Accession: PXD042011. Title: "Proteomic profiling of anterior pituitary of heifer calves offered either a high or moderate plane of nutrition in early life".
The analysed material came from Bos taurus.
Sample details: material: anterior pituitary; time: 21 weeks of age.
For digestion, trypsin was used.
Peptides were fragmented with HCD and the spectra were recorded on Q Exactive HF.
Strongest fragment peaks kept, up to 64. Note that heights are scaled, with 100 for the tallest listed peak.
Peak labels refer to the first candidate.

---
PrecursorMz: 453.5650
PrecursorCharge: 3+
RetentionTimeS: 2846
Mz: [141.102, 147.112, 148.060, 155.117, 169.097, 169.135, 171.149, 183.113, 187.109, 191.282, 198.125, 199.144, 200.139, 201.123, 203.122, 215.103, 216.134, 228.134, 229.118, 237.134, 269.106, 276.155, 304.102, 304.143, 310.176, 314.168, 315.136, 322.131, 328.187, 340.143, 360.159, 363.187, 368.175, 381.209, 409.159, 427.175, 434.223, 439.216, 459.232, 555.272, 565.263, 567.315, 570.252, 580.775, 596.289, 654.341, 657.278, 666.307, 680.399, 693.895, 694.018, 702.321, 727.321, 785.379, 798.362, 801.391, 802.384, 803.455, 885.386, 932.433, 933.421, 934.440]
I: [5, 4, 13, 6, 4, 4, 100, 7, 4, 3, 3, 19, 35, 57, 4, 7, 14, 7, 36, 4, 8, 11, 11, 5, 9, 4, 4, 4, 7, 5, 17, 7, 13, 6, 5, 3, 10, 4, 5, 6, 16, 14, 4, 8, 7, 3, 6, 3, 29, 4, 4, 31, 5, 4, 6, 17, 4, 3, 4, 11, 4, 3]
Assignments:
148.060	y1+
171.149	a2+
199.144	b2+
276.155	y2+
314.168	b3+
328.187	int VDL
340.143	int HMA
360.159	int DLM
363.187	y3+
368.175	int MVH
427.175	int HMAS
434.223	y4+
565.263	y5+
580.775	y10++
702.321	y6+
801.391	y7+
932.433	y8+
ID: VVDLMVHMASKE [secure]
Modifications: none | Monoisotopic mass: 1357.6734 Da | Mass error: -0.2 ppm | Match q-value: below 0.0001 | Protein: Glyceraldehyde-3-phosphate dehydrogenase (GAPDH, P10096) | Protein positions: 322-333 | Measured neutral mass: 1357.673 Da